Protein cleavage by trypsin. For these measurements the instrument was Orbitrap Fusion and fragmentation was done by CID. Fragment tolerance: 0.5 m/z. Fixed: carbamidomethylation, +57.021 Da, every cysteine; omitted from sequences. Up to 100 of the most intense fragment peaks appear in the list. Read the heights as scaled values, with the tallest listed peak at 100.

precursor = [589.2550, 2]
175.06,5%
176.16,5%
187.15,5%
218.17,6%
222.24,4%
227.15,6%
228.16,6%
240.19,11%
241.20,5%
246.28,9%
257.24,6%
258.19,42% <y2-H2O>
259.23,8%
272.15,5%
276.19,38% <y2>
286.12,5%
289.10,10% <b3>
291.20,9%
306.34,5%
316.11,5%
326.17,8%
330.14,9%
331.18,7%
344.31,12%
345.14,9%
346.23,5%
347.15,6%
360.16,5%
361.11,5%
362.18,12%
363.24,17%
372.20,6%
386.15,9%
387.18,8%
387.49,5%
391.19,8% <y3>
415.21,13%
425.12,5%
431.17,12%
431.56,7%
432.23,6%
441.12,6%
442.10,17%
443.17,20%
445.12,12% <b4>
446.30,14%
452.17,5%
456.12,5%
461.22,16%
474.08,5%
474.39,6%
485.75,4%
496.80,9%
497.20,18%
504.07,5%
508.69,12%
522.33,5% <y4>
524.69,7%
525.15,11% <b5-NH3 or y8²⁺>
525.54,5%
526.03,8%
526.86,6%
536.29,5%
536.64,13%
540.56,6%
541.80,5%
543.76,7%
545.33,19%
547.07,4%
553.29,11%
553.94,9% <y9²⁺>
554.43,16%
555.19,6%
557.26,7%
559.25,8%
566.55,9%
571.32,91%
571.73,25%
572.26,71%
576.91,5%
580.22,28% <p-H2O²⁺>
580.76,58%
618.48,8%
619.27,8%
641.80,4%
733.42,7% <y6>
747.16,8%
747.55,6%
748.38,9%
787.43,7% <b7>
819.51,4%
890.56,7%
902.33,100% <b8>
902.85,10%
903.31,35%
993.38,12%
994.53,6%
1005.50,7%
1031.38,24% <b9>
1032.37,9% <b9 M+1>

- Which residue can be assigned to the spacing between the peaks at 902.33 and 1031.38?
  The separation is 129.05, consistent with glutamate (E) at residue mass 129.04.

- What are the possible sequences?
  AGCRPNMDEK
Posterior probability: 99%

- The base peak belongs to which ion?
  The signal at m/z 902.33 is annotated b8: the first 8 residues (AGCRPNMD), charge 1+.